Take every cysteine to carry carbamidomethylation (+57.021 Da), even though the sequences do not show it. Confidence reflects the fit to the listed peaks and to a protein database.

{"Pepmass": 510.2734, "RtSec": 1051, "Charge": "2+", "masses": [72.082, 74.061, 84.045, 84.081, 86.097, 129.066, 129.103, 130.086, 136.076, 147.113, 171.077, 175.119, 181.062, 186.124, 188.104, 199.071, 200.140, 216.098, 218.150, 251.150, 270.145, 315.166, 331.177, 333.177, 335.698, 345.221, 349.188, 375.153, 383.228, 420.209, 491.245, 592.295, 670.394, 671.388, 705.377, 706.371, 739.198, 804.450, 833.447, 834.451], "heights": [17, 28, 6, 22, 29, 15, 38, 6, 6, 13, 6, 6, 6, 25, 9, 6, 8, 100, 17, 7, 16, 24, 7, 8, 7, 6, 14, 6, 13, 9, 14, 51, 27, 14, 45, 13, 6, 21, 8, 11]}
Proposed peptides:
- TNVLTASDAK (confident, 99%)
Molecular formula: C42H74N12O17
Theoretical neutral mass: 1018.5295 Da
Intensity explained: 68%
Species: Anaerostipes caccae
Neutral mass: 1018.532 Da
Stretches of unproven order: T1-N2
Ions assigned: 147.113 = y1 +K, 218.150 = y2 +A, 333.177 = y3 +D, 420.209 = y4 +S, 491.245 = y5 +A, 592.295 = y6 +T, 705.377 = y7 +L, 804.450 = y8 +V, 216.098 = b2 +TN, 315.166 = b3 +V, 129.103 = y1-H2O, 130.086 = y1-NH3, 200.140 = y2-H2O, 199.071 = b2-NH3, 74.061 = a1, 188.104 = a2, 375.153 = int TASD, 72.082 = Imm-V, 84.081 = Imm-K-NH3, 86.097 = Imm-L/I

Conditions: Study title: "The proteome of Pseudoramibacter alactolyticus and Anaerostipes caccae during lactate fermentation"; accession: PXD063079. Organisms in this study: Anaerostipes caccae and Pseudoramibacter alactolyticus. Mid-exponential cell pellets lysed by bead beating in deoxycholate/B-PER, TCA precipitation, reduction/alkylation, trypsin digestion, C18 tip cleanup; label-free nanoLC-MS/MS on Q Exactive, C18, positive mode, Top10 DDA. Recorded for this sample: material: cells; time: mid-exponential phase. Protease for the digest: trypsin. Fragmentation by HCD; spectra measured on Q Exactive.